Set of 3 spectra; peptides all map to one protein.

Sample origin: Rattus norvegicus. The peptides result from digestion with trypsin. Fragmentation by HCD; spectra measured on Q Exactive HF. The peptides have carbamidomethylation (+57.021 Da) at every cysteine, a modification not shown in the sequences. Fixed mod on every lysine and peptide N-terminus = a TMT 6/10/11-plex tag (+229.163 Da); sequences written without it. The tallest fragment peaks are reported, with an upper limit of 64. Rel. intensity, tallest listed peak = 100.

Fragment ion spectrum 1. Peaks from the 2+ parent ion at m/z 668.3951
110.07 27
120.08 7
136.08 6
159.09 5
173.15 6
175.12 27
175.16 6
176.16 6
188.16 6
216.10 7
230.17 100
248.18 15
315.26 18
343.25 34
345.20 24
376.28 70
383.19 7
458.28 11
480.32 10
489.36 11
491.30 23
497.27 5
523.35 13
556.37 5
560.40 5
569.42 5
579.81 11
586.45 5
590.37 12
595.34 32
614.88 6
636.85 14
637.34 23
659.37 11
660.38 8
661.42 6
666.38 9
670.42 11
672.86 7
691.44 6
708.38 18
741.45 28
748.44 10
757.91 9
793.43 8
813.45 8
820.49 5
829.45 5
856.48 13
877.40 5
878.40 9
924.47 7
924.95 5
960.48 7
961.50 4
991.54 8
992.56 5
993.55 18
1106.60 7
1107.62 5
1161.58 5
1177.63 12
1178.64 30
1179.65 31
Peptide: LHDAFFK
How sure: near certain, 99%
Peak assignments:
376.28  y1
523.35  y2
670.42  y3
741.45  y4
856.48  y5
993.55  y6
497.27  y6^2+
343.25  b1
480.32  b2
595.34  b3
666.38  b4
813.45  b5
315.26  a1
110.07  Imm-H
120.08  Imm-F
230.17  cleaved tag

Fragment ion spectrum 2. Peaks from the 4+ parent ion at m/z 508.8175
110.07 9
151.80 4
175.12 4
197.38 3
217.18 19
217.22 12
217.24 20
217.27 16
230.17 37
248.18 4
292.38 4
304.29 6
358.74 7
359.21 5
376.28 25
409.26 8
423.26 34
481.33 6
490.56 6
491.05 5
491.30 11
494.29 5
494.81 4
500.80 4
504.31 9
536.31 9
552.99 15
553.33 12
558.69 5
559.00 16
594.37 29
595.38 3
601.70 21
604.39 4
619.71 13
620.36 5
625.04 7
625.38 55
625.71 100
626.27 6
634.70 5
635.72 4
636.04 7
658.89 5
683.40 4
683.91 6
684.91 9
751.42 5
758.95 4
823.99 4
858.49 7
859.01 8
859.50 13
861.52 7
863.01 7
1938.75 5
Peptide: EKEPEKLDK
How sure: near certain, 99%
Peak assignments:
376.28  y1
491.30  y2
604.39  y3
481.33  y4^2+
594.37  y6^2+
658.89  y7^2+
558.69  y8^3+
359.21  b1
358.74  b2^2+
423.26  b3^2+
536.31  b5^2+
552.99  b8^3+
504.31  p-H2O^4+
230.17  cleaved tag

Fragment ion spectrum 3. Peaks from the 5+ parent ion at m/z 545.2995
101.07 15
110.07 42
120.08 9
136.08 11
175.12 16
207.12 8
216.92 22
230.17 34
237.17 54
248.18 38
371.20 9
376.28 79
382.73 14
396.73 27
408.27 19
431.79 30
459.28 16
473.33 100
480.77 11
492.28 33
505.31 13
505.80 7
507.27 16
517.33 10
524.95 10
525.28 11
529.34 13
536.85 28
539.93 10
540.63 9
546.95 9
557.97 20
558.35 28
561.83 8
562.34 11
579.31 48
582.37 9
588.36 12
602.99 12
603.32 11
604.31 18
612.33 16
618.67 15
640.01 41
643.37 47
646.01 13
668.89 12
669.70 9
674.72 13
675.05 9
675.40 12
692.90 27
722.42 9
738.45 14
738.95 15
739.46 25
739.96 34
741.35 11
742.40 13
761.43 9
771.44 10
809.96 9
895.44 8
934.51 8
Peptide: QLVARPDVVEM(+15.99)HDVTAQDPK
How sure: near certain, 99%
Peak assignments:
376.28  y1
473.33  y2
237.17  y2^2+
588.36  y3
505.31  b7^2+
668.89  b10^2+
742.40  b11^2+
579.31  b13^3+
612.33  b14^3+
646.01  b15^3+
101.07  Imm-Q
110.07  Imm-H
230.17  cleaved tag

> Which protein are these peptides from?
Splicing factor 3b, subunit 2 (Predicted), isoform CRA_a (Sf3b2, A6HZ38).

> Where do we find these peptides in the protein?
EKEPEKLDK (387-395), QLVARPDVVEMHDVTAQDPK (450-469), LHDAFFK (554-560).

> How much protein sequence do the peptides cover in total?
Sequence coverage is 4% (36 of 878 residues).